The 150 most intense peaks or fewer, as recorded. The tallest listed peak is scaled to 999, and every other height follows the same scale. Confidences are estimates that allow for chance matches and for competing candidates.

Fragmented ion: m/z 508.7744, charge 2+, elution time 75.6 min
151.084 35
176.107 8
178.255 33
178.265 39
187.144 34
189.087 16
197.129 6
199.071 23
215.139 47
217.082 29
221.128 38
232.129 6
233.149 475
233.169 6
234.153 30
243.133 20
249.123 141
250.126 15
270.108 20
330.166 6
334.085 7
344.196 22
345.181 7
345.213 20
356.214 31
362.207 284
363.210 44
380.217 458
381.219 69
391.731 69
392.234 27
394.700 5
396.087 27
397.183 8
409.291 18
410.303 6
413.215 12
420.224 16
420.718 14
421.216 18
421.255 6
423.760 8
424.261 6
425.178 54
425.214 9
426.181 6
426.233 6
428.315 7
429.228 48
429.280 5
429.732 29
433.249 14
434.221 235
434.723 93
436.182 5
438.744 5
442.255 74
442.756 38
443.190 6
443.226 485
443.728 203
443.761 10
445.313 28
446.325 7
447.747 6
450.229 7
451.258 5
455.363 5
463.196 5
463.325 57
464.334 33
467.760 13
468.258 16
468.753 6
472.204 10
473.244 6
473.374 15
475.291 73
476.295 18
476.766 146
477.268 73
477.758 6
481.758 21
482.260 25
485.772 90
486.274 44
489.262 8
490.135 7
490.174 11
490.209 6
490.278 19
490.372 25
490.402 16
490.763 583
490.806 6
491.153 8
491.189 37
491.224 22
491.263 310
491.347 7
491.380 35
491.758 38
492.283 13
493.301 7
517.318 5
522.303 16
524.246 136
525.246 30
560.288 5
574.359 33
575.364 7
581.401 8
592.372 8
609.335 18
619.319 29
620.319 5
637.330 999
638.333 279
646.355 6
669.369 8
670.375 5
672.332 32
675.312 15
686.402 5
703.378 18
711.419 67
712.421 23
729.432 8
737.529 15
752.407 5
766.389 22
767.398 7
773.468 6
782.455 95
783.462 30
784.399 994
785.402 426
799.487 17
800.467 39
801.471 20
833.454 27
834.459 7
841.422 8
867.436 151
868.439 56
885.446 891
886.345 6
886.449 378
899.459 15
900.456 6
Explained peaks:
637.330 b6
784.399 b7
885.446 b8
443.226 b8++
233.149 y2
380.217 y3
785.402 b7 iso1
886.449 b8 iso1
362.207 y3-H2O
638.333 b6 iso1
434.221 b8-H2O++
443.728 b8++ iso1
867.436 b8-H2O
249.123 int FT
524.246 b5
782.455 y7-H2O
434.723 b8-H2O++ iso1
442.255 y8-H2O++
475.291 y4-H2O
381.219 y3 iso1
391.731 y7-H2O++
711.419 y6-H2O
868.439 b8-H2O iso1
425.178 b4
215.139 y2-H2O
363.210 y3-H2O iso1
800.467 y7
442.756 y8-H2O++ iso1
221.128 int FT-CO
574.359 y5-H2O
356.214 y6-H2O++
525.246 b5 iso1
234.153 y2 iso1
783.462 y7-H2O iso1
619.319 b6-H2O
217.082 b2
392.234 y7-H2O++ iso1
199.071 b2-H2O
712.421 y6-H2O iso1
766.389 b7-H2O
270.108 b3-H2O
801.471 y7 iso1
476.295 y4-H2O iso1
609.335 a6
189.087 a2
250.126 int FT iso1
592.372 y5
397.183 a4
729.432 y6
493.301 y4
767.398 b7-H2O iso1
575.364 y5-H2O iso1
426.181 b4 iso1
421.255 int AHVL
620.319 b6-H2O iso1
451.258 y8++
Ranked matches: {"DTAHVLFTL": "99%"}
PTMs: none
Formula: C47H73N11O14
Cleavages seen: 8 of 8
Source protein: tRNA (32-2'-O)-methyltransferase regulator THADA (THADA, Q6YHU6)
Location: 335-343
Species: Homo sapiens
Precursor neutral mass: 1015.534 Da
Order taken from the database: none

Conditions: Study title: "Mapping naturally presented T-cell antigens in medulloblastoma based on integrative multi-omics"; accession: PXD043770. Sample origin: Homo sapiens. Immunopeptidomics atlas of medulloblastoma: HLA class I and class II peptides were immunoprecipitated from tumors of patients and sequenced by LC-MS/MS to find tumor-associated antigens, compared against a benign immunopeptidome database and integrated with transcriptomic and epigenetic data. Each tumor gives HLA class I and, for some, class II eluates, often with repeated injections. Sample conditions: material: brain tumor tissue; clinical group: medulloblastoma; extract: HLA class I immunoprecipitation (W6/32). A protease was not used on the sample before the peptides were measured. Note that the data were acquired on Orbitrap Fusion Lumos with CID fragmentation.